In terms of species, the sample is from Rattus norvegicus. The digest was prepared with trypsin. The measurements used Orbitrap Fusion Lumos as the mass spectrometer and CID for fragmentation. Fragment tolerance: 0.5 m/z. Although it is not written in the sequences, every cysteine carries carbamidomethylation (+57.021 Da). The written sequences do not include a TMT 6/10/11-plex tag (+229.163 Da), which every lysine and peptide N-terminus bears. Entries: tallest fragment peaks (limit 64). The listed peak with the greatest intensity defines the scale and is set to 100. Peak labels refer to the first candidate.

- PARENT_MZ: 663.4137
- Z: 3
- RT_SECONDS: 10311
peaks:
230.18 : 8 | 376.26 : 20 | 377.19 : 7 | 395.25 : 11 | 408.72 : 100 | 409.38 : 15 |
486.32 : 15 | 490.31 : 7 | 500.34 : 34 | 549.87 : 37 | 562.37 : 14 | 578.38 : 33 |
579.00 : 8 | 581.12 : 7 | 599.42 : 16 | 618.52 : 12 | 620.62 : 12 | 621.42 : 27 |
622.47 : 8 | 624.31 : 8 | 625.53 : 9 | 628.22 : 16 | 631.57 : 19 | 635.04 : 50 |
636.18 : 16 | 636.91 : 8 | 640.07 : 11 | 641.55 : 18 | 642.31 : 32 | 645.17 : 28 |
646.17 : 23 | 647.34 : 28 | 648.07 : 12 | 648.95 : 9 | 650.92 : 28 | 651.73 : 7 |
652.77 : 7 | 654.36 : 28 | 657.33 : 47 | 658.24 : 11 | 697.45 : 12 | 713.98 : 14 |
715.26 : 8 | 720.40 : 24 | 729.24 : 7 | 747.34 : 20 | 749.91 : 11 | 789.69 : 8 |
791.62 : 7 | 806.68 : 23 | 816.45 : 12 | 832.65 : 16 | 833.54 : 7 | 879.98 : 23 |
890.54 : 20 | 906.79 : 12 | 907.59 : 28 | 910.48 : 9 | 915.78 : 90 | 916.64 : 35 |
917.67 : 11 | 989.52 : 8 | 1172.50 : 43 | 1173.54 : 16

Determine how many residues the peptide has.
The peptide has 12 residues.

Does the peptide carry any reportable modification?
Negative.

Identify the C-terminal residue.
K = lysine.

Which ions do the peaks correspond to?
mz,ion
376.26,y1 +K
562.37,y2 +W
720.40,y4 +GT
890.54,y6 +GL
989.52,y7 +V
789.69,b3 +AKM
395.25,b3²⁺
500.34,b5²⁺ +PI
549.87,b6²⁺ +V
578.38,b7²⁺ +G
635.04,b8²⁺ +L
713.98,b10²⁺ +GT
816.45,y5-NH3
654.36,b9-H2O²⁺
377.19,y1 isotope

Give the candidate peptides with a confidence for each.
AKMPIVGLGTWK (0.85) / AKMPLVGLGTWK (0.10)
The sequence fits with Ile and with Leu.

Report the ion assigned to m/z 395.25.
That's b3²⁺ at m/z 395.25, in other words the first 3 residues (AKM), charge 2+.

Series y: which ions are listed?
y1, y2, y4, y6 and y7.

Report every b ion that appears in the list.
b3, b5, b6, b7, b8 and b10.